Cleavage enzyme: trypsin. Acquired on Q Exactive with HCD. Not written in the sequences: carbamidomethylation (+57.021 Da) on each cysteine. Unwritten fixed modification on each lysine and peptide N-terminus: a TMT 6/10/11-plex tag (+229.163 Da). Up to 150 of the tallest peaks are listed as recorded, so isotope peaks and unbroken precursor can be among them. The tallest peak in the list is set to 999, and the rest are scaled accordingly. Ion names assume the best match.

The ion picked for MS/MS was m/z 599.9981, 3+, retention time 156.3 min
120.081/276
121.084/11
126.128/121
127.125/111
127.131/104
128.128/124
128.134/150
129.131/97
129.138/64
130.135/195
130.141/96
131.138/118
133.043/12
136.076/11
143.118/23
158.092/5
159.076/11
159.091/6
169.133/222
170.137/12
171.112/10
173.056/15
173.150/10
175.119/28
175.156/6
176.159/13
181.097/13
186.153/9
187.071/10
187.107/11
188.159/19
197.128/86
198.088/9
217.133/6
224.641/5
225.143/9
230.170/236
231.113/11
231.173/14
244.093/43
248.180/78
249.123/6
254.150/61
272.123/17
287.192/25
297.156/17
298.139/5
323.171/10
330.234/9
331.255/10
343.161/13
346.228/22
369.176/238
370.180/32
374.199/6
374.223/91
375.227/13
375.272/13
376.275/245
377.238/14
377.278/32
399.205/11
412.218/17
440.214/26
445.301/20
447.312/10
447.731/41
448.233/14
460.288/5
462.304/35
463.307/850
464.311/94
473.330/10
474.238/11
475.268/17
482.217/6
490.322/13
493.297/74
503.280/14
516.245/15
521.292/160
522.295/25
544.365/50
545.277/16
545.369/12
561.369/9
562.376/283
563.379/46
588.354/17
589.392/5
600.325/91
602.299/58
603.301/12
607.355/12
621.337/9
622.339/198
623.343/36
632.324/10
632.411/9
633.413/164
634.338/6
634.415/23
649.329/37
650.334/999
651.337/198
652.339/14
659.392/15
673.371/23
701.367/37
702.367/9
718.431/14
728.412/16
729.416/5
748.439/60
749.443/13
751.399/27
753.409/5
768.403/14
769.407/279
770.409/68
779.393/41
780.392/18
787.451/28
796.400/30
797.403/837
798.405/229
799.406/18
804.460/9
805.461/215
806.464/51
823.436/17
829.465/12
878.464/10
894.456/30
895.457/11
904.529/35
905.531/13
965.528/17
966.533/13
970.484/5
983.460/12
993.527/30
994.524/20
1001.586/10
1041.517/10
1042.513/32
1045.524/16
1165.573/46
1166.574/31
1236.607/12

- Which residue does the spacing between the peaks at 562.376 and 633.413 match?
  With a residue mass of 71.037, alanine (A) matches the gap of 71.037.

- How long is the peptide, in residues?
  It contains 13 residues.

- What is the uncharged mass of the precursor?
  1796.972 Da; that is (m/z − 1.00728) times 3.

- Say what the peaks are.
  [(376.275, "y1"), (463.307, "y2"), (562.376, "y3"), (633.413, "y4"), (748.439, "y5"), (805.461, "y6"), (904.529, "y7"), (1001.586, "y8"), (287.192, "b1"), (374.223, "b2"), (521.292, "b3"), (650.334, "b4"), (797.403, "b5"), (894.456, "b6"), (993.527, "b7"), (1165.573, "b9"), (1236.607, "b10"), (445.301, "y2-18"), (544.365, "y3-18"), (787.451, "y6-18"), (503.280, "b3-18"), (632.324, "b4-18"), (779.393, "b5-18"), (346.228, "a2"), (493.297, "a3"), (622.339, "a4"), (769.407, "a5"), (965.528, "a7"), (143.118, "int AV-28"), (159.076, "int DA-28"), (169.133, "int PV-28"), (171.112, "int AV"), (173.056, "int GD"), (187.071, "int DA"), (187.107, "int VS"), (197.128, "int PV"), (244.093, "int GDA"), (254.150, "int PVG"), (272.123, "int VGD"), (343.161, "int VGDA"), (369.176, "int PVGD"), (440.214, "int PVGDA"), (120.081, "imm F"), (230.170, "whole tag"), (126.128, "tag reporter"), (127.125, "tag reporter"), (127.131, "tag reporter"), (128.128, "tag reporter"), (128.134, "tag reporter"), (129.131, "tag reporter"), (129.138, "tag reporter"), (130.135, "tag reporter"), (130.141, "tag reporter"), (131.138, "tag reporter"), (121.084, "imm F isotope"), (170.137, "int PV-28 isotope"), (231.173, "whole tag isotope"), (370.180, "int PVGD isotope"), (375.227, "b2 isotope"), (377.278, "y1 isotope"), (464.311, "y2 isotope"), (522.295, "b3 isotope"), (545.369, "y3-18 isotope"), (563.379, "y3 isotope"), (623.343, "a4 isotope"), (634.415, "y4 isotope"), (651.337, "b4 isotope"), (652.339, "b4 2nd isotope"), (749.443, "y5 isotope"), (770.409, "a5 isotope"), (780.392, "b5-18 isotope"), (798.405, "b5 isotope"), (799.406, "b5 2nd isotope"), (806.464, "y6 isotope"), (895.457, "b6 isotope"), (905.531, "y7 isotope"), (966.533, "a7 isotope"), (994.524, "b7 isotope"), (1166.574, "b9 isotope")]

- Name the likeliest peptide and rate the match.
  GSFEFPVGDAVSK
Match confidence: firm

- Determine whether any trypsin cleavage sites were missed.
  The peptide contains none.

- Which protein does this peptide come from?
  Complement C4-A (C4A, P0C0L4), residues 917 to 929; it is shared, with other genes numbering 1.

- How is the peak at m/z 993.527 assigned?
  You are looking at b7 at m/z 993.527, which corresponds to the first 7 residues (GSFEFPV), charge 1+.